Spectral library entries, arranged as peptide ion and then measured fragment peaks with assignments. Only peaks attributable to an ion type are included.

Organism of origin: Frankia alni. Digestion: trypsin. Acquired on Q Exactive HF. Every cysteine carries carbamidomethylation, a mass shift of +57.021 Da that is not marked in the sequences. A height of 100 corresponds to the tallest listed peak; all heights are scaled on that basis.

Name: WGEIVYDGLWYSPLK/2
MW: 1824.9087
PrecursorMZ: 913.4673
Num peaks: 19
129.103 20 y(1)-H2O
136.076 23 imm. Y
147.113 18 y(1)
159.092 64 imm. W
215.139 18 internal EI-CO
243.134 17 internal EI
244.109 37 b(2)
300.155 18 internal GEI
357.250 37 y(3)
373.150 100 b(3)
444.282 32 y(4)
458.240 18 a(4)
486.233 17 b(4)
793.423 26 y(6)
963.534 45 y(8)
1078.562 35 y(9)
1241.619 86 y(10)
1340.690 65 y(11)
1453.771 18 y(12)
How sure: 90%

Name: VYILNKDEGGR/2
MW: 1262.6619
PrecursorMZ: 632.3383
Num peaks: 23
136.076 37 imm. Y
175.119 10 y(1)
235.144 60 a(2)
249.160 11 internal YI-CO
263.139 100 b(2)
277.155 5 internal YI
289.162 13 y(3)
376.222 32 b(3)
418.204 30 y(4)
436.218 3 y(8)-NH3++
444.731 33 y(8)++
492.760 4 y(9)-NH3++
501.272 57 y(9)++
533.231 22 y(5)
582.803 30 y(10)++
623.819 10 p-NH3++
661.326 22 y(6)
758.340 8 y(7)-NH3
775.370 68 y(7)
871.426 10 y(8)-NH3
888.455 73 y(8)
984.510 3 y(9)-NH3
1001.537 39 y(9)
How sure: 99%

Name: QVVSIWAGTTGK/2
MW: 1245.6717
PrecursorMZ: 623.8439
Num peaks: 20
86.097 84 imm. L/I
101.071 17 a(1)
129.102 94 y(1)-H2O
147.113 31 y(1)
159.092 20 imm. W
200.139 100 a(2)
204.134 17 y(2)
210.124 48 b(2)-H2O
228.134 62 b(2)
305.182 19 y(3)
309.191 19 b(3)-H2O
310.175 21 b(3)-NH3
397.208 19 b(4)-NH3
463.252 36 y(5)
534.288 51 y(6)
614.839 52 p-H2O++
720.367 97 y(7)
833.449 26 y(8)
920.484 57 y(9)
1019.551 80 y(10)
How sure: 99%